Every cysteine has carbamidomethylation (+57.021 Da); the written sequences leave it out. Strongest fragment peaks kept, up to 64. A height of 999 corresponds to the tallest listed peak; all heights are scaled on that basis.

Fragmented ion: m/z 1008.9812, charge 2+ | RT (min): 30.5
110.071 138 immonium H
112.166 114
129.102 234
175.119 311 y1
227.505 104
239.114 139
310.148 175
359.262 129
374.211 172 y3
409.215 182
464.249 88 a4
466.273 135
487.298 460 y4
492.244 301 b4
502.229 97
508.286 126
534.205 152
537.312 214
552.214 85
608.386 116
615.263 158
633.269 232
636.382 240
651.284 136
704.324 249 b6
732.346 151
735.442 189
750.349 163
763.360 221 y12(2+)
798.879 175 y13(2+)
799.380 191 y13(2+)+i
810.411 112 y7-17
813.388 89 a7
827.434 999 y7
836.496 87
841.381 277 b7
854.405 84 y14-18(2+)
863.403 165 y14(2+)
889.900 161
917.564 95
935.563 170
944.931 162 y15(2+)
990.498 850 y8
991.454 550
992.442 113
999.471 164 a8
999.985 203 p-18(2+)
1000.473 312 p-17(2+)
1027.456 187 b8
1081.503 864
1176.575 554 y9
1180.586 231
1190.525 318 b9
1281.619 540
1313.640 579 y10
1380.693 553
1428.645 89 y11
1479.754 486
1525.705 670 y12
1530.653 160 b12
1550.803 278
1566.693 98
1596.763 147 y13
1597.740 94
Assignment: KYEAPDHWYPQDLQAR
Assignment confidence: 0.99
Other contenders: none close
Mods: none | Elemental formula: C92H129N25O27 | Calculated mass: 2015.9490 Da | Mass error: -0.6 ppm | Share of listed intensity explained: 53% | Bond coverage: 12 of 15 | Order not shown by the fragments: P10-D12, Q14-A15

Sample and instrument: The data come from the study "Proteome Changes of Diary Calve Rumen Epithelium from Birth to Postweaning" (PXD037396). Organism: Bos taurus. Experimental condition: strain: Holstein; material: rumen epithelium. Digestion of the proteins employed trypsin. Recorded with HCD fragmentation (instrument: Q Exactive HF).